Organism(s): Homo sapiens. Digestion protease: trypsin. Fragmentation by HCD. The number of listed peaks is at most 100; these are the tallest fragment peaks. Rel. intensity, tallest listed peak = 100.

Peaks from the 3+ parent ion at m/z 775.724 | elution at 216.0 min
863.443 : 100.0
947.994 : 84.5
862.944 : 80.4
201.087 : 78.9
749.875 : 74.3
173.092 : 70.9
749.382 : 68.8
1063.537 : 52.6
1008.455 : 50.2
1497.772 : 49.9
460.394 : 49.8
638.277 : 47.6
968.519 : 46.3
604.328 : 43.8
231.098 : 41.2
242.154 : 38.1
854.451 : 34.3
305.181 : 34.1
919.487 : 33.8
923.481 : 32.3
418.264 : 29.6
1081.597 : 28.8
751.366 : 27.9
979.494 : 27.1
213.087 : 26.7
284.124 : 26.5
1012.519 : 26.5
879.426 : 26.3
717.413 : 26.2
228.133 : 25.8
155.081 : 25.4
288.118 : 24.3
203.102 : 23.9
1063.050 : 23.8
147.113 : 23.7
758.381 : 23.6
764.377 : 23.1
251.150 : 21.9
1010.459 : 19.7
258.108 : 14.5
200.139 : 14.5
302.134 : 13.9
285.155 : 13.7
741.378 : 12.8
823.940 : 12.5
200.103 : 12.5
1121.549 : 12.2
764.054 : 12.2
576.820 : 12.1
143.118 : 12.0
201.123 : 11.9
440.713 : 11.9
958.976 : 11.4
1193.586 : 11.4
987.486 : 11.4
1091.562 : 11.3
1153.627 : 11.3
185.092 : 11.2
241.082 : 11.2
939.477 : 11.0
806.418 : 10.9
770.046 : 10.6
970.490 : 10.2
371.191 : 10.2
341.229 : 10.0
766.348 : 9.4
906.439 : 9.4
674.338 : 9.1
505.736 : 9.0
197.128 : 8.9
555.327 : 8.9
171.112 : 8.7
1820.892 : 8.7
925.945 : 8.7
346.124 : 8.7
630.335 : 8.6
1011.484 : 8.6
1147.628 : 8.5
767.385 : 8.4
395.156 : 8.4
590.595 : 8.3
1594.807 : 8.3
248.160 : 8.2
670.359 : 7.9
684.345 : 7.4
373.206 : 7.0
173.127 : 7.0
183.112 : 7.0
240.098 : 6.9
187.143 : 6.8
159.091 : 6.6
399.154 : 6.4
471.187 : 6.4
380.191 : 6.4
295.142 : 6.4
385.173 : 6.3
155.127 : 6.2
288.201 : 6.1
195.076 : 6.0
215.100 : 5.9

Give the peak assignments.
y1 (147.113); a2 (173.092); b2 (201.087); y4-NH3(2+) (201.123); y2 (248.160); b3-H2O (284.124); internal GIN (285.155); internal TEG (288.118); b3 (302.134); y3 (305.181); internal SEE (346.124); y4 (418.264); y11(2+) (576.820); y6 (604.328); y7 (717.413); y14(2+) (749.382); p-NH3(3+) (770.046); y16(2+) (862.944); y16(2+) M+1 (863.443); y17(2+) (919.487); y18-NH3(2+) (939.477); y18(2+) (947.994); y9 (968.519); y19(2+) (1012.519); y20(2+) (1063.050); y10 (1081.597)

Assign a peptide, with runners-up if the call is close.
#1 AQ(deam)TEGINISEEALNHLGEIGTK, 0.99

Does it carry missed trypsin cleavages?
Zero.

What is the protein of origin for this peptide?
RuvB-like 1 (RUVBL1, Q9Y265), residues 379 to 400.